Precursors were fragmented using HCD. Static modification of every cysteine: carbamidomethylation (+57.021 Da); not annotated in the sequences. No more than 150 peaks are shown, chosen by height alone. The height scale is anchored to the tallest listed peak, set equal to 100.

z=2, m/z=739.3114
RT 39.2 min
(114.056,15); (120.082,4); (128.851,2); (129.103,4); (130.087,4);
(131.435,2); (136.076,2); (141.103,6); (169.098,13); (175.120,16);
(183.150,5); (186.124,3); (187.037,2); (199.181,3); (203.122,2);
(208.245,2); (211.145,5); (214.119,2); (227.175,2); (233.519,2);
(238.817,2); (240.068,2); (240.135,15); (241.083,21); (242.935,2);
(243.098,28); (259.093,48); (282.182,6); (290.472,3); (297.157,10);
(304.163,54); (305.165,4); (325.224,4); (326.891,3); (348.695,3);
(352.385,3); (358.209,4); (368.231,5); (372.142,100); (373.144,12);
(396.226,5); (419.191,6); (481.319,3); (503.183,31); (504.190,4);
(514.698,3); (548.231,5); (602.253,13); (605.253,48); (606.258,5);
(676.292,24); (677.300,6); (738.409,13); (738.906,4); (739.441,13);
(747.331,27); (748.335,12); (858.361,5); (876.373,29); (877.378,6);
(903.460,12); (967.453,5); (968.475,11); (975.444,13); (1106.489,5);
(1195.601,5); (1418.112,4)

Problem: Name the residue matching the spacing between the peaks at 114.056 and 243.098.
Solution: The step is 129.042; glutamate (E) has residue mass 129.043 and matches it.

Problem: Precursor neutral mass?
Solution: It is 1476.608 Da, since (m/z − 1.00728) × 2 gives that value.

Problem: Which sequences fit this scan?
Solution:
#1 [+42.0106]-AEEMVEAAGEDER	0.99

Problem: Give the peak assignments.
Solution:
ion	m/z
b1	114.056
y1	175.120
internal EE-H2O	241.083
b2	243.098
internal EE	259.093
y2	304.163
y2 isotope	305.165
b3	372.142
b3 isotope	373.144
y3	419.191
b4	503.183
b4 isotope	504.190
y4	548.231
b5	602.253
y5	605.253
y5 isotope	606.258
y6	676.292
y6 isotope	677.300
y7	747.331
y7 isotope	748.335
y8-H2O	858.361
y8	876.373
y8 isotope	877.378
y9	975.444
y10	1106.489

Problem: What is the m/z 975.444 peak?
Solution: It is y9 at m/z 975.444: the last 9 residues (VEAAGEDER), charge 1+.